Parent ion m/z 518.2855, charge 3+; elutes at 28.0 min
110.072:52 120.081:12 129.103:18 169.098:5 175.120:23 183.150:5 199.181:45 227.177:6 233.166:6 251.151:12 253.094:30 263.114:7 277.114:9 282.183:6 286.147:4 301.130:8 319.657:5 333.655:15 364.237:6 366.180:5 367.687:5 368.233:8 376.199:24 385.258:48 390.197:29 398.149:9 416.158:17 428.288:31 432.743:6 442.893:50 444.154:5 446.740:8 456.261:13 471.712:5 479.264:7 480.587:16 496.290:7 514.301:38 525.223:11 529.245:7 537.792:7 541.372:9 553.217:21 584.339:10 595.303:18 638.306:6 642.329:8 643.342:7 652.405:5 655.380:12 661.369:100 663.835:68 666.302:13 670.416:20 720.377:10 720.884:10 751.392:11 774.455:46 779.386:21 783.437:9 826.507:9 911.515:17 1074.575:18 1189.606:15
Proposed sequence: unassigned

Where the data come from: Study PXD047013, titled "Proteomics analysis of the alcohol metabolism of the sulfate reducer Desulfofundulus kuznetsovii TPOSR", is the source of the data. The biological source of the sample is Desulfofundulus sp. TPOSR. Conditions of this sample: strain: TPOSR (DSM 110707); genome: GCF_011393055.1; material: cells; treatment: lactate (20 mM) as electron donor; time: mid-exponential phase. For digestion, trypsin was used. Instrument used: Orbitrap Exploris 480. Fragmentation used: HCD.